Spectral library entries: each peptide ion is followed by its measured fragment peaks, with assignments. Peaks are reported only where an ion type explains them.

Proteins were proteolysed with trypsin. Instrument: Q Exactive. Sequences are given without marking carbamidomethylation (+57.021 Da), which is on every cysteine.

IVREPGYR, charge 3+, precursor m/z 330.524
112.088,8 imm. R-NH3
136.076,21 imm. Y
155.082,2 internal PG
157.109,3 y1-H2O
158.093,12 y1-NH3
175.120,28 y1
185.166,7 a2
256.177,7 internal VR
286.152,3 internal RE
321.156,3 y2-NH3
338.183,4 y2
369.261,2 b3
385.220,9 internal VRE
395.205,10 y3
475.233,6 y4-NH3
492.258,41 y4
603.290,9 y5-H2O
621.301,11 y5
760.375,17 y6-NH3
777.401,29 y6
858.460,14 y7-H2O
876.471,100 y7
Estimated probability: 0.99

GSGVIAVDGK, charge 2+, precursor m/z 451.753
117.066,18 a2
127.051,20 b2-H2O
129.103,100 y1-H2O
130.087,15 y1-NH3
143.118,34 internal AV-CO
145.062,14 b2
147.114,23 y1
157.097,6 internal GV
157.134,9 internal IA-CO
171.113,11 internal AV
184.072,49 b3-H2O
185.129,24 internal IA
185.165,6 internal VI-CO
186.123,9 y2-H2O
187.108,6 y2-NH3
202.083,9 b3
204.135,78 y2
213.160,2 internal VI
226.120,2 internal SGV-H2O
244.129,2 internal SGV
270.181,8 internal GVI
273.157,28 a4
283.141,8 b4-H2O
284.197,5 internal VIA
286.141,6 internal AVD
301.151,18 b4
319.163,70 y3
341.219,6 internal GVIA
399.226,5 internal IAVD
418.232,30 y4
471.258,3 y5-H2O
489.269,46 y5
602.353,47 y6
758.436,3 y8
Estimated probability: 0.99

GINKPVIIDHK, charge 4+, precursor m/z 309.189
110.072,63 imm. H
129.103,38 y1-H2O
130.087,9 y1-NH3
143.118,100 a2
147.113,13 y1
171.113,4 b2
242.150,3 y6^3+
266.162,25 y2-H2O
284.172,42 y2
325.222,5 internal KPV
353.220,12 b7-NH3^2+
366.178,12 internal IDH
381.186,7 y3-H2O
399.198,17 y3
439.267,17 internal NKPV
494.275,6 y4-H2O
512.284,18 y4
625.369,7 y5
Estimated probability: 0.99